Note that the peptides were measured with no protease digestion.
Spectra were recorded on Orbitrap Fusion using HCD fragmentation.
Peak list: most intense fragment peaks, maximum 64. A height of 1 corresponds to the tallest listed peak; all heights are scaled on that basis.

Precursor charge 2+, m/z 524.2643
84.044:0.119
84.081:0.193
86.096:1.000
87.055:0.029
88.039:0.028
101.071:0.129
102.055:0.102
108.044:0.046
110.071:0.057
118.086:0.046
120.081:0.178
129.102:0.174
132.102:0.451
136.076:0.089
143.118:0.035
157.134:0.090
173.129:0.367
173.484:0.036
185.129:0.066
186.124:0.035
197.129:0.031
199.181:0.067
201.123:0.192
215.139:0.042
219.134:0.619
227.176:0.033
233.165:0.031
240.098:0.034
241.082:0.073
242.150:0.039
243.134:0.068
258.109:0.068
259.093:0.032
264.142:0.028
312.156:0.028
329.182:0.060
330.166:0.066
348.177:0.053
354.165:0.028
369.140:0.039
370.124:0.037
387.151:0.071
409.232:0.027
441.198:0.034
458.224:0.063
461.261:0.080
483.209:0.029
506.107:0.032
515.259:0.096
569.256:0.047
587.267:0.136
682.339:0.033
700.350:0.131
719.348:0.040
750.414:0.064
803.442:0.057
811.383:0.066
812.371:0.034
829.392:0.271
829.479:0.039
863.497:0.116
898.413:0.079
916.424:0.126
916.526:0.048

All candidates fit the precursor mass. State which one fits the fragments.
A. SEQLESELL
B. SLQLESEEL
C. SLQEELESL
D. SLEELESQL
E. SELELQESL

C, SLQEELESL.

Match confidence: 0.99
Explained peaks: 86.096 [imm L/I] | 219.134 [y2] | 132.102 [y1] | 173.129 [a2] | 829.392 [b7] | 201.123 [b2] | 587.267 [b5] | 700.350 [b6] | 101.071 [imm Q] | 916.424 [b8] | 84.044 [imm E-H2O] | 102.055 [imm E] | 515.259 [p-H2O²⁺] | 461.261 [y4] | 898.413 [b8-H2O] | 241.082 [internal EE-H2O] | 387.151 [internal QEE] | 258.109 [internal QE] | 243.134 [internal EL] | 330.166 [y3-H2O] | 811.383 [b7-H2O] | 458.224 [b4] | 329.182 [b3] | 348.177 [y3] | 569.256 [b5-H2O] | 215.139 [internal EL-CO] | 719.348 [y6] | 242.150 [internal LQ] | 369.140 [internal QEE-H2O] | 240.098 [internal QE-H2O] | 441.198 [b4-NH3] | 812.371 [b7-NH3] | 682.339 [b6-H2O] | 259.093 [internal EE] | 312.156 [b3-NH3]